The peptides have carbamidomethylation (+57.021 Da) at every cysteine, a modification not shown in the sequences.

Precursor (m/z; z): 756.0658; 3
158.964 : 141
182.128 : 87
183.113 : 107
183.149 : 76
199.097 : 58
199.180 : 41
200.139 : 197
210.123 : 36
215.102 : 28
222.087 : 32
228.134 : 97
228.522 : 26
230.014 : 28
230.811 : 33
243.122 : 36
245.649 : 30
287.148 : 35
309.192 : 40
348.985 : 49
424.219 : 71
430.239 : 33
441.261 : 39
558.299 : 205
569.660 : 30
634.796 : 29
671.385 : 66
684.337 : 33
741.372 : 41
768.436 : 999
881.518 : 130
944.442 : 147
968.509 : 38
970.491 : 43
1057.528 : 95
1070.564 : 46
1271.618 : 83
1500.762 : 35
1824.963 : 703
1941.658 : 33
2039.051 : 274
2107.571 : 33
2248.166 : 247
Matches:
- QVVDPSKDFTFVLPIGASAPR, carrying a sodium ion in place of a proton (+21.982 Da) at an undetermined site: low, 40%
Precursor neutral mass: 2265.176 Da
Interpreted peaks:
430.239	y4
558.299	y6
671.385	y7
768.436	y8
881.518	y9
441.261	y9++
1824.963	y17
970.491	y18++
2039.051	y19
228.134	b2
210.123	b2-H2O
309.192	b3-H2O
424.219	b4-H2O
634.796	b11-H2O++
684.337	b12-H2O++
741.372	b13-NH3++
200.139	a2
215.102	int. VD

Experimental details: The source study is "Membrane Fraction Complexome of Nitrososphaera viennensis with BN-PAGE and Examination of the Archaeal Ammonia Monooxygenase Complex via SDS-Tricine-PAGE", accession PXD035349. The sample material stems from Nitrososphaera viennensis EN76. Recorded for this sample: strain: EN76; material: membrane fraction; medium: freshwater medium with ammonium chloride and pyruvate; setting: continuous bioreactor culture; extract: n-dodecyl-beta-D-maltoside solubilised membrane proteins, gel bands. Cleavage enzyme: trypsin. What were the spectra measured on? Q Exactive HF. The software merged each recognised isotope cluster into one peak at charge 1.